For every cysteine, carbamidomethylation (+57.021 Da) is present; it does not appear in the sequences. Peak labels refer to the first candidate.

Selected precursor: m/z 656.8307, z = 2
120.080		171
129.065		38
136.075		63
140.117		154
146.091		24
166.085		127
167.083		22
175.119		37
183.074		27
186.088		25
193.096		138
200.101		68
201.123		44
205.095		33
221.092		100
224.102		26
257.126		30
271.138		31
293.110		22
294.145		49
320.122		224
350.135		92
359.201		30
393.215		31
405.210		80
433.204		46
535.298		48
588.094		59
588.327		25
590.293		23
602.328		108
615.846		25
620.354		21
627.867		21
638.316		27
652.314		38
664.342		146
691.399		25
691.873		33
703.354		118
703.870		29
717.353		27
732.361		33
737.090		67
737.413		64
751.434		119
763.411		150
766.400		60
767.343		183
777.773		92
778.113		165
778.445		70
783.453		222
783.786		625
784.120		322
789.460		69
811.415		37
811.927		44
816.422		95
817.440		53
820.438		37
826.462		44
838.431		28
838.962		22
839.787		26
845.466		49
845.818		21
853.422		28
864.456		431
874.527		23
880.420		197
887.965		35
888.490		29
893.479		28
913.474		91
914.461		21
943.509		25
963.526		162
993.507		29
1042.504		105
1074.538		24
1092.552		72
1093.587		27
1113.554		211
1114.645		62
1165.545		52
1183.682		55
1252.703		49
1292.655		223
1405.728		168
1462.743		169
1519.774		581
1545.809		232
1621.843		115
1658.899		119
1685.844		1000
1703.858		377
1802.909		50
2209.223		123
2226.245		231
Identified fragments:
* 175.119 = y1
* 535.298 = y4
* 664.342 = y5
* 763.411 = y6
* 864.456 = y7
* 963.526 = y8
* 1092.552 = y9
* 221.092 = b2
* 350.135 = b3
* 193.096 = a2
* 120.080 = imm(F)
* 136.075 = imm(Y)
Leading candidate: GYEVTVENFVR
Chance of being right: 99%
Alternative assignments: none in contention
Mods: none | Elemental formula: C59H89N15O19 | Calculated mass: 1311.6459 Da | Mass error: +0.7 ppm | Intensity explained: 16% | Bonds covered: 7 of 10 | Protein match: Putative GPI-anchor transamidase (PIG-K, Q8T4E1) | Species: Drosophila melanogaster | Precursor neutral mass: 1311.647 Da
Further peaks fit a co-eluting peptide: FGDIIDCVVM[Oxidation]K (2+), giving b2 205.095, b3 320.122, y3 393.215, y5 652.314, y6 767.343, y7 880.420, y8 993.507

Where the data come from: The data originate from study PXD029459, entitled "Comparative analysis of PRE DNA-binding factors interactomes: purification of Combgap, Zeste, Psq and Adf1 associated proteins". Biological source: Drosophila melanogaster. Sample details: strain: S2 cells; material: nuclear extract; extract: immunoprecipitation eluate. The proteins had been digested by trypsin. Run on Orbitrap Fusion Lumos.